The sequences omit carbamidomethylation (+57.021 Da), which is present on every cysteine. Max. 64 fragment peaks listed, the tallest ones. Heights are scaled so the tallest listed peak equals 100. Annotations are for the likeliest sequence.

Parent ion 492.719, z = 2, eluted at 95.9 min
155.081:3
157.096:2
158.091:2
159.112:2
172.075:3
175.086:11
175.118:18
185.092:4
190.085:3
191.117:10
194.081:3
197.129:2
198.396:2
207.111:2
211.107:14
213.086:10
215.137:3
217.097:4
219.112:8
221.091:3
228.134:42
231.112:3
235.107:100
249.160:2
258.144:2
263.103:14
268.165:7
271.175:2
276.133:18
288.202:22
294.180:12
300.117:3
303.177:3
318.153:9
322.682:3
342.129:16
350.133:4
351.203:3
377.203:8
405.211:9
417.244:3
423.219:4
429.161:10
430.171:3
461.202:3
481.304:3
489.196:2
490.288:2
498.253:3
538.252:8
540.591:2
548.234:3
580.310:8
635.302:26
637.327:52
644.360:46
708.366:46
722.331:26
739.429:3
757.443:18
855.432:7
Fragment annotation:
mz,ion
294.180,y2
423.219,y3
538.252,y4
635.302,y5
318.153,y5^2
722.331,y6
263.103,b2
350.133,b3
405.211,y3-H2O
235.107,a2
300.117,int SPD
342.129,int PDE
429.161,int SPDE
489.196,int PDEF
Peptide call: DFSPDEFK (0.99)
PTMs: none | Elemental formula: C45H61N9O16 | Backbone bonds with an ion: 5 of 7 | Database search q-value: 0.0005 | Protein's organism: Pseudomonas aeruginosa
Apparently also in the isolation window: GAFAGYEIR/2 at m/z 492.25, with y1 175.118, b3 276.133, y2 288.202, y3 417.244, y4 580.310, y5 637.327, y6 708.366, y7 855.432

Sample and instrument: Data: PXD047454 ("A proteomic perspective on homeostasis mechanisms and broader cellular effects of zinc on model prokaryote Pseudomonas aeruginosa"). In terms of species, the sample is from Pseudomonas aeruginosa PAO1. The sample: material: cells; medium: M9 minimal medium; time: 16 h (mid-log phase). Proteolysis was carried out with trypsin. Measurements were performed with Q Exactive as the instrument.